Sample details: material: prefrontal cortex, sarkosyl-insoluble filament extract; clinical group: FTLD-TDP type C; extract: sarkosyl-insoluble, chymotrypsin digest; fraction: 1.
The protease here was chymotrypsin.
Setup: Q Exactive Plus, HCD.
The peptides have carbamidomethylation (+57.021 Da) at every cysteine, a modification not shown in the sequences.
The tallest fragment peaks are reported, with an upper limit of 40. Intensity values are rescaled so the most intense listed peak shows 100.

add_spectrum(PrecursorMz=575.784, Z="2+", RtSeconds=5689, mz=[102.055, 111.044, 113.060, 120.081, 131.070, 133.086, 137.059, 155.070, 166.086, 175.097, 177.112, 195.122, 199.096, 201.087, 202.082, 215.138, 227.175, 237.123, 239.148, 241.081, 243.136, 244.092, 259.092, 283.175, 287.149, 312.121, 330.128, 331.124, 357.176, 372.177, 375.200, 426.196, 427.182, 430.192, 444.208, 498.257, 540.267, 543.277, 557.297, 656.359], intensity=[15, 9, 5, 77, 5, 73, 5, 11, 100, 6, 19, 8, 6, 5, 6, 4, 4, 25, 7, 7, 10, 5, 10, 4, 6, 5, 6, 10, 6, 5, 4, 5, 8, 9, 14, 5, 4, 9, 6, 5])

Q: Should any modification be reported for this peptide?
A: No modification to report.

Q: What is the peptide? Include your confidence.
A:
  VSNELLEEAF, high, 99%

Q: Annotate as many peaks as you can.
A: 166.09 [y1], 237.12 [y2], 430.19 [b4], 543.28 [b5], 656.36 [b6], 201.09 [int EA], 202.08 [int SN], 227.18 [int LL], 241.08 [int EE-H2O], 244.09 [int NE], 259.09 [int EE], 312.12 [int EEA-H2O], 330.13 [int EEA], 331.12 [int SNE], 357.18 [int NEL], 372.18 [int LEE], 444.21 [int SNEL], 102.06 [imm E], 120.08 [imm F]

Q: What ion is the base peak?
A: The signal at m/z 166.086 corresponds to y1, namely the last residue (F), charge 1+.